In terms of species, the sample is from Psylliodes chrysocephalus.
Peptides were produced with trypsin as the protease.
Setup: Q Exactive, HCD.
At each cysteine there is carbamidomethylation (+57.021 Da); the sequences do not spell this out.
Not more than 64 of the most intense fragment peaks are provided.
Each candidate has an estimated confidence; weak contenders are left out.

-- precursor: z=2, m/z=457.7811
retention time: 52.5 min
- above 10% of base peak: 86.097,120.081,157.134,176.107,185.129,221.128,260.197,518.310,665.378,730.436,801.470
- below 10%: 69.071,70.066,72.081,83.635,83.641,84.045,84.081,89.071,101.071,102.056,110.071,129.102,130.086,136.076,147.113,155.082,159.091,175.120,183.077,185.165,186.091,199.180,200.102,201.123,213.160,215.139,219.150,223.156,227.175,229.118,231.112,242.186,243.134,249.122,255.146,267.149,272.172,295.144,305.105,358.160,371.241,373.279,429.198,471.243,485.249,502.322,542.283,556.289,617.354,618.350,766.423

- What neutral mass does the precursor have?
  First m/z − 1.00728, then × 2: 913.548 Da.

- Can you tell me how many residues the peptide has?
  The peptide has 8 residues.

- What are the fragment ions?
  m/z 86.097: immonium L/I
m/z 157.134: a2+
m/z 185.129: b2+
m/z 730.436: y6+
m/z 801.470: y7+
m/z 260.197: y2+
m/z 129.102: y1-H2O+
m/z 147.113: y1+
m/z 358.160: internal LDE
m/z 199.180: internal IL-CO
m/z 617.354: y5+
m/z 429.198: internal ALDE
m/z 542.283: b5+
m/z 471.243: internal LDEI
m/z 84.081: immonium K-NH3
m/z 373.279: y3+
m/z 502.322: y4+
m/z 229.118: internal LD
m/z 84.045: immonium E-H2O
m/z 242.186: y2-H2O+
m/z 227.175: internal IL
m/z 130.086: y1-NH3+
m/z 201.123: internal LD-CO
m/z 102.056: immonium E
m/z 215.139: internal EI-CO
m/z 243.134: internal EI

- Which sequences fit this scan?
  IALDEILK
Estimated probability: 99%
Other contenders: -

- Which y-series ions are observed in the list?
  y1, y2, y3, y4, y5, y6 and y7.

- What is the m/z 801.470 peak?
  That's y7+ at m/z 801.470, in other words the last 7 residues (ALDEILK), charge 1+.

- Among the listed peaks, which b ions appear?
  b2 and b5.

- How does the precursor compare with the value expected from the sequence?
  Taking 457.7815 as the calculated m/z, the error equals -0.9 ppm.